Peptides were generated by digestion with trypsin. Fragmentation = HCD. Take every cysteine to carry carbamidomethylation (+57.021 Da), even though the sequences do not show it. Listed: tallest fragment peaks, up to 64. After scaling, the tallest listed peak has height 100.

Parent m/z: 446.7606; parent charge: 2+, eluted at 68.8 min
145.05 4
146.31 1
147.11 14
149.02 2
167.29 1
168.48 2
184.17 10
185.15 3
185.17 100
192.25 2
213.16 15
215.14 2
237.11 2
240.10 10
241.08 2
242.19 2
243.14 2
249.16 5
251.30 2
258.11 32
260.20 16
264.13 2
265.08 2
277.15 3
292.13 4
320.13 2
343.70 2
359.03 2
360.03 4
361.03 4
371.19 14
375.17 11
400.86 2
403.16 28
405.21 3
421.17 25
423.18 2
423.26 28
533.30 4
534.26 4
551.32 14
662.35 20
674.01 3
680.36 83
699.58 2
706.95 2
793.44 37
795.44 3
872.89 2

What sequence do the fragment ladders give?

The precursor ion (m/z 446.7606, charge 2+) has a neutral mass of 891.507 Da.

Series: y; read from: C-terminus; start: water plus a proton (19.018):
y1 147.11: +128.09 = K
y2 260.20: +113.09 = L/I
y3 423.26: +163.06 = Y
y4 551.32: +128.06 = Q
y5 680.36: +129.04 = E
y6 793.44: +113.08 = L/I
Difference between MH+ and the last y ion: 99.07 = V

Match = VIEQYLK, mass (calc.) = 891.507 Da. The steps do not tell L from I, so the letters chosen there are not shown by the ladders.

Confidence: almost certain
Interpreted peaks: 185.17 [a(2)], 680.36 [y(5)], 793.44 [y(6)], 258.11 [internal EQ], 423.26 [y(3)], 403.16 [internal EQY-H2O], 421.17 [internal EQY], 662.35 [y(5)-H2O], 260.20 [y(2)], 213.16 [b(2)], 371.19 [internal IEQ], 147.11 [y(1)], 551.32 [y(4)], 240.10 [internal EQ-H2O], 249.16 [internal YL-CO], 533.30 [y(4)-H2O], 534.26 [internal IEQY], 292.13 [internal QY], 405.21 [internal QYL], 277.15 [internal YL], 243.14 [internal IE], 242.19 [y(2)-H2O], 215.14 [internal IE-CO], 264.13 [internal QY-CO]